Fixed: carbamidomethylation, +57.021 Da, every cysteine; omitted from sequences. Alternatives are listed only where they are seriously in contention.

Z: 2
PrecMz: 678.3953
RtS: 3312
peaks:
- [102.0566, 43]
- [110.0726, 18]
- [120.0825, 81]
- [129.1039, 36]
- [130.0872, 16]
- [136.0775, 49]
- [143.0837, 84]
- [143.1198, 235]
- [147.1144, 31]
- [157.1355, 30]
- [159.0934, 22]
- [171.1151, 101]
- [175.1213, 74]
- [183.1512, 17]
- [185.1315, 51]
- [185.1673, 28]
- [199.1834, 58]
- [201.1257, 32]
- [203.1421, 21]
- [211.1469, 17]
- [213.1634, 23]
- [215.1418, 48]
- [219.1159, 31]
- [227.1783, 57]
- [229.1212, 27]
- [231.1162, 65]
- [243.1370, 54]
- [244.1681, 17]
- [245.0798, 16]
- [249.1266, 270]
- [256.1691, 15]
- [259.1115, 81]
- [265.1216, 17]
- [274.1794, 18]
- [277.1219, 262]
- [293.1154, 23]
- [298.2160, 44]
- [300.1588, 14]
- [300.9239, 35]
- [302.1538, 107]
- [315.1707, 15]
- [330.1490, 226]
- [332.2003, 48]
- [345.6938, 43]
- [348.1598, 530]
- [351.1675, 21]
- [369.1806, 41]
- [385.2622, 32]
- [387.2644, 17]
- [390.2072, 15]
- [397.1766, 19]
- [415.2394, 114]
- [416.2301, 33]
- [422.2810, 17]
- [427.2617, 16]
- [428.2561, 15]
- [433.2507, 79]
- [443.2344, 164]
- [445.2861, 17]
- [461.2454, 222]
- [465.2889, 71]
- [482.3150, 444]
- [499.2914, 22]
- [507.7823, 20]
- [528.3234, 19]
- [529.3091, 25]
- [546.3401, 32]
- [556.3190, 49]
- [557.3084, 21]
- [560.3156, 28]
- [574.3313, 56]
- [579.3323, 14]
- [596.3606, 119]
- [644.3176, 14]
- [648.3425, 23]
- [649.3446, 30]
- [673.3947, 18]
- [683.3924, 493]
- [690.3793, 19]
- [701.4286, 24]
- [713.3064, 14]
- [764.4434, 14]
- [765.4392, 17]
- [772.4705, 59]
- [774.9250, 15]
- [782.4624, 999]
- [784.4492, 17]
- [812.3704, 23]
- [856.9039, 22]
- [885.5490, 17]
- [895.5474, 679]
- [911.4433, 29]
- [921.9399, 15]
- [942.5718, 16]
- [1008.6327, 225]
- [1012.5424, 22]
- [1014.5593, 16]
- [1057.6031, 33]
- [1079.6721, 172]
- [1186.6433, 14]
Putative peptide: EFALIVSNPPIR
Match confidence: near certain
Elemental formula: C63H102N16O17; Calculated mass: 1354.7609 Da; Precursor mass error: +11.2 ppm; Explained intensity: 74%; Backbone bonds with an ion: 9 of 11; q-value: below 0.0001; Residues the ladder does not order: E1-F2, P10-I11
Peak identities: 175.1213 = y1; 385.2622 = y3; 482.3150 = y4; 596.3606 = y5; 683.3924 = y6; 782.4624 = y7; 895.5474 = y8; 1008.6327 = y9; 1079.6721 = y10; 277.1219 = b2; 348.1598 = b3; 461.2454 = b4; 574.3313 = b5; 673.3947 = b6; 465.2889 = y4-NH3; 579.3323 = y5-NH3; 765.4392 = y7-NH3; 259.1115 = b2-H2O; 330.1490 = b3-H2O; 443.2344 = b4-H2O; 556.3190 = b5-H2O; 102.0566 = a1; 249.1266 = a2; 433.2507 = a4; 157.1355 = int(AL-CO); 183.1512 = int(PI-CO); 185.1315 = int(AL); 185.1673 = int(IV-CO); 199.1834 = int(LI-CO); 211.1469 = int(PI); 213.1634 = int(IV); 219.1159 = int(FA); 227.1783 = int(LI); 298.2160 = int(ALI); 332.2003 = int(FAL); 445.2861 = int(FALI); 120.0825 = imm(F)
Probable co-eluting peptide: VSIDQLAIGDVVK, 2+, precursor 678.90. Ions: 147.1144 = y1; 701.4286 = y7; 942.5718 = y9; 1012.5424 = b10; 1057.6031 = y10

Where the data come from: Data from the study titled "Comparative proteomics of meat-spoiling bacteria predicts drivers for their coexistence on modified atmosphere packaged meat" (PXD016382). Recorded for this sample: material: bacterial cells; medium: meat simulation medium; time: exponential growth phase. Digestion protease: trypsin. Fragment spectra were generated by HCD and measured on Q Exactive HF-X.